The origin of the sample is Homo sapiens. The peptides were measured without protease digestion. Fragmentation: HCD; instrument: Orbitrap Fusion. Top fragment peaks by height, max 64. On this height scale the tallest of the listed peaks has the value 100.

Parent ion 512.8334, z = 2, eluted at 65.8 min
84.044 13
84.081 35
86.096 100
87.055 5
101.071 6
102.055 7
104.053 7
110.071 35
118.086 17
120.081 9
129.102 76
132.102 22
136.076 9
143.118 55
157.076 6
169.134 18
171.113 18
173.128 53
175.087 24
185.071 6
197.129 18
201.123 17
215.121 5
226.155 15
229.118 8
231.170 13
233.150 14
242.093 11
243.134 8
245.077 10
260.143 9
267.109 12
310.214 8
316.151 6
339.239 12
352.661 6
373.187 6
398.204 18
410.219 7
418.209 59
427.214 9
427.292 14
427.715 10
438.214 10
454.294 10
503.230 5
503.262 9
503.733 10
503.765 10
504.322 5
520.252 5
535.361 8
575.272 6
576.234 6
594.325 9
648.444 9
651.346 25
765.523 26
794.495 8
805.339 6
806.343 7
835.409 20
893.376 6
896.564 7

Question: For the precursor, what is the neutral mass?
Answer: A neutral mass of 1023.652 Da follows from (m/z − 1.00728) × 2.

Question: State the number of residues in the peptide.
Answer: It contains 9 residues.

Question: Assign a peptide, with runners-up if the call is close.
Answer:
1) KMPKIPVLV | 99%

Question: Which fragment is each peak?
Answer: 86.096: immonium L/I | 84.081: immonium K-NH3 | 765.523: y7 | 118.086: y1 | 427.292: y4 | 231.170: y2 | 339.239: int. PKI | 454.294: b8++ | 648.444: int. PKIPVL | 260.143: b2 | 535.361: int. PKIPV | 310.214: int. IPV | 794.495: b7 | 896.564: y8 | 104.053: immonium M | 504.322: precursor-NH3++

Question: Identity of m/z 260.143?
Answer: m/z 260.143 corresponds to b2, i.e. the first 2 residues (KM), charge 1+.